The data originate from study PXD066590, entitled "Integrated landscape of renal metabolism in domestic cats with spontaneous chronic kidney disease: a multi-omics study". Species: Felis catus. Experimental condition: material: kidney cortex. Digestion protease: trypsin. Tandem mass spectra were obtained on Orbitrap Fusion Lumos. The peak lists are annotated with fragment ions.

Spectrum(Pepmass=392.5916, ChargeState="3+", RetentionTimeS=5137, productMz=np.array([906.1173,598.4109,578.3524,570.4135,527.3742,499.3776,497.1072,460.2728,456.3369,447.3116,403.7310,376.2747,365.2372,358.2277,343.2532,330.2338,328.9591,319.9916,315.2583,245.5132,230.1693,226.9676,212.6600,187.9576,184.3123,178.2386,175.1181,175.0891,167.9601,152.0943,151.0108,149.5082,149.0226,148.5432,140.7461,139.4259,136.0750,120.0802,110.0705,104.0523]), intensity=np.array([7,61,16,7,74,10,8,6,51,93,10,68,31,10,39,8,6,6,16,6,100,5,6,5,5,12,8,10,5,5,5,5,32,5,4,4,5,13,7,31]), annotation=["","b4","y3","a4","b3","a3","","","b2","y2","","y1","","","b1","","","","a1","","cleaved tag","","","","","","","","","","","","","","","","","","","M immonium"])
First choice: [+229.1629]-IIAAMAK[+229.1629]
Confidence in the match: near certain
Mods: a TMT 6/10/11-plex tag on the N-terminus and a TMT 6/10/11-plex tag on K7 | Chemical formula: C48[13C]8H100N10[15N]2O12S | Error: +1.4 ppm | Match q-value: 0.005 | Organism: Felis catus | Measured neutral mass: 1174.753 Da